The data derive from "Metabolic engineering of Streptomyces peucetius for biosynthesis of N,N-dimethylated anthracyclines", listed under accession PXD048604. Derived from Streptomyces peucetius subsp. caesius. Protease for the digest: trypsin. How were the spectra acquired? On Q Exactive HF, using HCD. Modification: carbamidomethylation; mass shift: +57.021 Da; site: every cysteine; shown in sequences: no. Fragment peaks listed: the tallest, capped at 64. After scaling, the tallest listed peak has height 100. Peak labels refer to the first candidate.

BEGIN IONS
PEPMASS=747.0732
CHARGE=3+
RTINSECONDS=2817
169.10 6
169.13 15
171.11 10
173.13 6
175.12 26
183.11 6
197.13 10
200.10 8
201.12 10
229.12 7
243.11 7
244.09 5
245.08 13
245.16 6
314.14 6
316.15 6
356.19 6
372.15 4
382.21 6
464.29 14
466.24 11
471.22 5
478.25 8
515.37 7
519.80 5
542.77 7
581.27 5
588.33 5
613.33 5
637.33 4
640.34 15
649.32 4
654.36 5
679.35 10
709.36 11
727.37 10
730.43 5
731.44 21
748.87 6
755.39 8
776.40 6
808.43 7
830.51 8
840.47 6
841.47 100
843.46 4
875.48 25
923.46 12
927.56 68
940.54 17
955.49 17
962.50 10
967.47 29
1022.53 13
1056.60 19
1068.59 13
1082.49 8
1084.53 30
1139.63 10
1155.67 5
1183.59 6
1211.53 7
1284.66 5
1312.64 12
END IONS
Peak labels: 175.12 is y(1)+ | 316.15 is internal SLD | 464.29 is y(8)++ | 478.25 is b(9)++ | 515.37 is y(4)+ | 519.80 is y(9)-H2O++ | 542.77 is b(10)++ | 640.34 is b(6)+ | 709.36 is b(7)-H2O+ | 727.37 is b(7)+ | 731.44 is y(6)+ | 830.51 is y(7)+ | 840.47 is b(8)+ | 927.56 is y(8)+ | 955.49 is b(9)+ | 1056.60 is y(9)+ | 1084.53 is b(10)+ | 1155.67 is y(10)+ | 1183.59 is b(11)+ | 1312.64 is b(12)+
Top candidate: SGREPISLDEVEPVSEIVKR 50%; SGREPISIDEVEPVSEIVKR 50%
Mass alone cannot separate the I and L versions.
Observed mass: 2238.198 Da